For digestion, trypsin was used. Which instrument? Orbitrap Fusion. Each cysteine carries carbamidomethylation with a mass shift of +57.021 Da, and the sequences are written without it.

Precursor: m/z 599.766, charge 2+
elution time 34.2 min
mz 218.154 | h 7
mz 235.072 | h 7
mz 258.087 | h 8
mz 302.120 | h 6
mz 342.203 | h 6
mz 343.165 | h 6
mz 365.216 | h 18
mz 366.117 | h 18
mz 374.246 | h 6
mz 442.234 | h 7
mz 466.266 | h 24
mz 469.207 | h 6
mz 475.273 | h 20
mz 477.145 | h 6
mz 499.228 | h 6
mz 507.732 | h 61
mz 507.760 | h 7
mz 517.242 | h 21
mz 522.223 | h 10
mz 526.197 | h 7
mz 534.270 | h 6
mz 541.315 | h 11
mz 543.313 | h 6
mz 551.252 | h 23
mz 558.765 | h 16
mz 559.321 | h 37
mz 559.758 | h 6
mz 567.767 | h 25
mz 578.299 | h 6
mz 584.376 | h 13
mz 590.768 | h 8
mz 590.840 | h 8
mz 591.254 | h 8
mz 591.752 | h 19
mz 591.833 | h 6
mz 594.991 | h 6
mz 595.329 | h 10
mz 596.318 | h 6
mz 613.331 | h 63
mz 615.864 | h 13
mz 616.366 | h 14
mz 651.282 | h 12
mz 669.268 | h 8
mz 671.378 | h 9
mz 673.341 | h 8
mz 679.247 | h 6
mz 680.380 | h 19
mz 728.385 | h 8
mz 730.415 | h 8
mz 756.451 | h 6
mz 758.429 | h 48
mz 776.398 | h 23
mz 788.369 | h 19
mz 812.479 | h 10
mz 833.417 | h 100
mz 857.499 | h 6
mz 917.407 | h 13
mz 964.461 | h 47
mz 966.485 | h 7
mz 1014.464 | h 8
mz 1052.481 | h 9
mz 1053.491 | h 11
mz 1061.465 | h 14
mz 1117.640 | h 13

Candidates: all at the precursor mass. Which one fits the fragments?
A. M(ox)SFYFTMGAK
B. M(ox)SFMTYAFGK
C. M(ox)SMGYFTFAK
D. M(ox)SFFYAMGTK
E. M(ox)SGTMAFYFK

The answer is M(ox)SMGYFTFAK, option C. Ion types: b and y; matched: 3 for A, 2 for B, 9 for C, 2 for D and 2 for E.

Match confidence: 0.98
Fragment annotation: {"y2": 218.154, "b2": 235.072, "y3": 365.216, "b3": 366.117, "y4": 466.266, "int. GYFT": 469.207, "y9-H2O 2+": 517.242, "parent-CH4SO 2+": 567.767, "parent-H2O 2+": 590.768, "parent-NH3 2+": 591.254, "y5-H2O": 595.329, "y5-NH3": 596.318, "y5": 613.331, "b6-CH4SO": 669.268, "y6": 776.398, "y7": 833.417, "y8": 964.461}